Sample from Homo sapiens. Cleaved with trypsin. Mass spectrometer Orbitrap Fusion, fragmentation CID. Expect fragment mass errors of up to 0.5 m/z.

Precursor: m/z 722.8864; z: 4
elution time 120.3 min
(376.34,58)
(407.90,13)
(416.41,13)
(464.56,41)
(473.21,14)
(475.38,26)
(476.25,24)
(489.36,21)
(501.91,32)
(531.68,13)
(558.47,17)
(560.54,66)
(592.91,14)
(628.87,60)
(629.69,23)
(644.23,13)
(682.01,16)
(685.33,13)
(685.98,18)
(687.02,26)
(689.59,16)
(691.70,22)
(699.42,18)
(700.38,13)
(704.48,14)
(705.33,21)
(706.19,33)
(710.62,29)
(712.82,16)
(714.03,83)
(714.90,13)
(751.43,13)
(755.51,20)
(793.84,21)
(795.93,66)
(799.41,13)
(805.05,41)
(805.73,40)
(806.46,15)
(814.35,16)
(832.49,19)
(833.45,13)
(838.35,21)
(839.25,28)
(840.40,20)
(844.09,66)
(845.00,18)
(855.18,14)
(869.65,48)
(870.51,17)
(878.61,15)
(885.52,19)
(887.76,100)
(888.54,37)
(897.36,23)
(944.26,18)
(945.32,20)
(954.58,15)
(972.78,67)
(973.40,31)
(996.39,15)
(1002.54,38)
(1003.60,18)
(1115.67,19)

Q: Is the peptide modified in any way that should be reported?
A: Yes. Modification(s): a TMT 6/10/11-plex tag on the N-terminus and a TMT 6/10/11-plex tag on K23.

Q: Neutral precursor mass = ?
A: Computed: 2887.516 Da. Method: (m/z − 1.00728) × 4.

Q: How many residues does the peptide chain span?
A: Length: 23 residues.

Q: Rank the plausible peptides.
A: (tmt)-MDPASTLGLSTESIHGYSISHVK(tmt)
Reliability: 0.99
Also possible: none in contention

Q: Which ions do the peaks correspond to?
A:
y1 376.34
y2 475.38
y8++ 560.54
y9++ 628.87
b4 644.23
y4 699.42
y12++ 793.84
b6-H2O 814.35
b6 832.49
y13++ 844.09
b15++ 885.52
y14++ 887.76
y15++ 944.26
b7 945.32
y16++ 972.78
b8 1002.54
b8 iso1 1003.60
b9 1115.67

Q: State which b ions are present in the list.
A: b4, b6, b7, b8, b9 and b15.